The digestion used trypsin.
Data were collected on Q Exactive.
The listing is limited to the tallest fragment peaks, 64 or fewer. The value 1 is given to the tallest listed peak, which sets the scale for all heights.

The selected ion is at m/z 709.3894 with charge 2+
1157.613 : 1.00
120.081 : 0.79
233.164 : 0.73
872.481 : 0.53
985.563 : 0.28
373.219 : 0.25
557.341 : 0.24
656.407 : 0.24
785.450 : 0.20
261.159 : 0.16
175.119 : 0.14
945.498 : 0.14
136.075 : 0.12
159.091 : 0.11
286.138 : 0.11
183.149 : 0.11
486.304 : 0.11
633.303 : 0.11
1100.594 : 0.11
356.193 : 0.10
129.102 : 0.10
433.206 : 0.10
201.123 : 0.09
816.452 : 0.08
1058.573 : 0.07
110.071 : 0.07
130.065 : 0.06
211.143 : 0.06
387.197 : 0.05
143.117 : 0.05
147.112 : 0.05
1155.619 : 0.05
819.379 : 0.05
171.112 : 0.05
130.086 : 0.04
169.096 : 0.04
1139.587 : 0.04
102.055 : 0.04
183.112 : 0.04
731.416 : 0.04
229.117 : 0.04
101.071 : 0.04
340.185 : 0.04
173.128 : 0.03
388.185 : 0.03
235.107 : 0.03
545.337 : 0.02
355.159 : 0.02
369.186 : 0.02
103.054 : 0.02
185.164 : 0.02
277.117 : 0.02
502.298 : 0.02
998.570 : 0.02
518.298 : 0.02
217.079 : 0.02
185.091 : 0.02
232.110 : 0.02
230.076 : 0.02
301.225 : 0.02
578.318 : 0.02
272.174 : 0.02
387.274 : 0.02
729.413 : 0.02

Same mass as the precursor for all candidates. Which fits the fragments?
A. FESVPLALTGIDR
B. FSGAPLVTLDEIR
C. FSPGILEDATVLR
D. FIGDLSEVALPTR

Which one? D, FIGDLSEVALPTR. Matching the b and y ions to the spectrum gives 3 for A, 2 for B, 3 for C and 12 for D.

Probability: 99%
Ion assignments: 102.055 imm. E, 120.081 imm. F, 143.117 int. IG-CO, 171.112 int. IG, 173.128 int. LS-CO, 175.119 y1, 183.112 int. LS-H2O, 183.149 int. LP-CO, 201.123 int. LS, 211.143 int. LP, 217.079 int. SE, 229.117 int. DL, 233.164 a2, 261.159 b2, 286.138 int. IGD, 356.193 y3-NH3, 373.219 y3, 433.206 b4, 486.304 y4, 557.341 y5, 656.407 y6, 785.450 y7, 872.481 y8, 985.563 y9, 1100.594 y10, 1157.613 y11